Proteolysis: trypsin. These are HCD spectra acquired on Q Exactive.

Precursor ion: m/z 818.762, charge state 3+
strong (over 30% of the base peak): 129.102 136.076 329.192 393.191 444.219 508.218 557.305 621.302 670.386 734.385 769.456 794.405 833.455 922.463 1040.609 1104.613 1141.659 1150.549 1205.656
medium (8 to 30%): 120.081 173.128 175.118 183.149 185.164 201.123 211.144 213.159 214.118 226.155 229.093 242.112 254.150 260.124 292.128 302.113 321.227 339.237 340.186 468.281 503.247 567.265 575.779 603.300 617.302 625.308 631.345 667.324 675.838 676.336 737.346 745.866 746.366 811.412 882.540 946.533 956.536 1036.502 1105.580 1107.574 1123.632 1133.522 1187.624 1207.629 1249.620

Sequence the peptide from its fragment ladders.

Converting the precursor at m/z 818.762 (3+) to neutral mass gives 2453.264 Da.

y series (read from the C-terminus; start 19.018, water plus a proton):
y1 175.118: +156.100 = R
y3 393.191: +218.073 = a gap consistent with A + M(+15.99), or M + S
y4 508.218: +115.027 = D
y5 621.302: +113.084 = L/I
y6 734.385: +113.083 = L/I
y7 833.455: +99.070 = V
y8 946.533: +113.078 = L/I
y10 1104.613: +158.080 = a gap consistent with A + S, or G + T
y11 1205.656: +101.043 = T
Whole peptide (MH+) minus the last y ion: 1248.62 = an unresolved gap

b series, N-terminal end first, starting from the mass of a proton (1.007):
b2 226.155: +225.148 = a gap consistent with K + P
b3 339.237: +113.082 = L/I
b4 468.281: +129.044 = E
b5 631.345: +163.064 = Y
b6 794.405: +163.060 = Y
b7 922.463: +128.058 = Q
b8 1036.502: +114.039 = N
b9 1150.549: +114.047 = N
b10 1249.620: +99.071 = V

From these steps alone: (225.148 Da)LEYYQNNVT(158.080 Da)LVLLD(218.073 Da)R. I and L are not distinguished.

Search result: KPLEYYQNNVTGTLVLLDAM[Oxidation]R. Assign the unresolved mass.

225.148 Da is KP, whose residues add up to 225.148.
158.080 Da is GT, whose residues add up to 158.069.
218.073 Da is AM[Oxidation], whose residues add up to 218.073.
Its calculated mass is 2453.262 Da, and the precursor gives 2453.264.

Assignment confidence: very strong, 99%
Fragment assignments:
175.118  y1 +R
393.191  y3 +AM[Oxidation]
508.218  y4 +D
621.302  y5 +L
734.385  y6 +L
833.455  y7 +V
946.533  y8 +L
1104.613  y10 +GT
1205.656  y11 +T
226.155  b2 +KP
339.237  b3 +L
468.281  b4 +E
631.345  b5 +Y
794.405  b6 +Y
922.463  b7 +Q
1036.502  b8 +N
1150.549  b9 +N
575.779  b9 2+
1249.620  b10 +V
625.308  b10 2+
675.838  b11 2+ +T
811.412  b14 2+ +GTL
329.192  y3-CH4SO
444.219  y4-CH4SO
557.305  y5-CH4SO
670.386  y6-CH4SO
769.456  y7-CH4SO
882.540  y8-CH4SO
1040.609  y10-CH4SO
1141.659  y11-CH4SO
321.227  b3-H2O
1133.522  b9-NH3
567.265  b9-NH3 2+
667.324  b11-NH3 2+
745.866  b13-H2O 2+
746.366  b13-NH3 2+
173.128  VT-CO internal
183.149  PL-CO internal
185.164  LV-CO internal
201.123  VT internal
211.144  PL internal
213.159  LV internal
214.118  NV internal
229.093  NN internal
242.112  TGT-H2O internal
260.124  TGT internal
292.128  YQ internal
340.186  PLE internal
503.247  PLEY internal
136.076  imm(Y)
676.336  b11 2+ isotope